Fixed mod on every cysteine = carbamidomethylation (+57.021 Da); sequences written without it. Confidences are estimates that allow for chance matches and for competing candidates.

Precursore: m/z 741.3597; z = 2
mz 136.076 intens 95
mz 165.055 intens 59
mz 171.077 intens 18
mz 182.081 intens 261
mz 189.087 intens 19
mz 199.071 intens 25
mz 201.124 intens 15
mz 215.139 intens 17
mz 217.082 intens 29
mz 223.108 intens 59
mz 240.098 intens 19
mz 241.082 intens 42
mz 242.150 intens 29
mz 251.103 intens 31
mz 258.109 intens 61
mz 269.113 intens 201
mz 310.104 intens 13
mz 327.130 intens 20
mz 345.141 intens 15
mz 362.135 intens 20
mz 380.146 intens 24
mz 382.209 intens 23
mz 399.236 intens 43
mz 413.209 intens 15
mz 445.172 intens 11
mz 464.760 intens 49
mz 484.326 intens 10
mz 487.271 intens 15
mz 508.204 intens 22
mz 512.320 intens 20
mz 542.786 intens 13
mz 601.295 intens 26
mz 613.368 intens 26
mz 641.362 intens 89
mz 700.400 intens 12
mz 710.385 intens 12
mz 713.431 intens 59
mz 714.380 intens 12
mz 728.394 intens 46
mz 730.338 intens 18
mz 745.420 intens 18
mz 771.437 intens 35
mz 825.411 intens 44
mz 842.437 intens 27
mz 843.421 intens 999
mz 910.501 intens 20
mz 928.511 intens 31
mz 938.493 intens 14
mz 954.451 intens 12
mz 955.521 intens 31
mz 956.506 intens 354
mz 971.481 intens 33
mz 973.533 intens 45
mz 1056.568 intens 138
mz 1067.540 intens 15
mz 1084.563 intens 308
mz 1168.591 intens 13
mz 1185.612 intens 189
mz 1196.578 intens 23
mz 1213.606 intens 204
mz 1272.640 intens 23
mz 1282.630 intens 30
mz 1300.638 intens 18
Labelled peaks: 843.421: b7 | 956.506: b8 | 1084.563: b9 | 182.081: y1 | 1213.606: b10 | 269.113: y2 | 1185.612: a10 | 1056.568: a9 | 136.076: imm. Y | 641.362: b5 | 258.109: int QE | 728.394: b6 | 825.411: b7-18 | 399.236: b3 | 251.103: y2-18 | 928.511: a8 | 1282.630: b11-18 | 242.150: int LQ | 217.082: int ES | 613.368: a5 | 199.071: int ES-18 | 380.146: y3-18 | 382.209: b3-17 | 1196.578: b10-17 | 1272.640: a11 | 508.204: y4-18 | 327.130: int QES-18 | 512.320: b4 | 189.087: int ES-28 | 240.098: int QE-18 | 1300.638: b11 | 215.139: a2 | 413.209: b7-18^2 | 345.141: int QES | 1067.540: b9-17 | 938.493: b8-18 | 542.786: b9^2 | 700.400: a6 | 710.385: b6-18 | 484.326: a4
Peptide: LERLESDLQESY (99%)
PTMs: none
Calculated monoisotopic mass: 1480.7046 Da
Share of listed intensity explained: 85%
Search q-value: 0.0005
Source protein: GB1/RHD3-type G domain-containing protein (atln-1, Q9BMU4)
Species: Caenorhabditis elegans
Measured neutral mass: 1480.705 Da

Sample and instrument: Species of origin: Caenorhabditis elegans. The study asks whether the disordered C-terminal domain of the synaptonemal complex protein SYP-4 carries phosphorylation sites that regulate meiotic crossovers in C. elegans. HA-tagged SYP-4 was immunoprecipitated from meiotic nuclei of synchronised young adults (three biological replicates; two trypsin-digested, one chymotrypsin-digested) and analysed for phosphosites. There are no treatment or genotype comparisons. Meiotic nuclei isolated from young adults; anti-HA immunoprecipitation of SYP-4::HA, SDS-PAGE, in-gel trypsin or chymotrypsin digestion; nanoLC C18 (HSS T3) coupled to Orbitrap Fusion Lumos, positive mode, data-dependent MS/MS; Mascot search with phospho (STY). Recorded for this sample: strain: syp-4::ha(ie29); gfp::cosa-1(meIs8); genotype: HA-tagged SYP-4, GFP-tagged COSA-1; material: meiotic nuclei from germline; time: young adult (48 hours after L1); medium: peptone-enriched nematode growth medium with E. coli OP50; treatment: bait: anti-HA antibody (SYP-4::HA); extract: anti-HA immunoprecipitation, in-gel digestion. The proteins had been digested by chymotrypsin.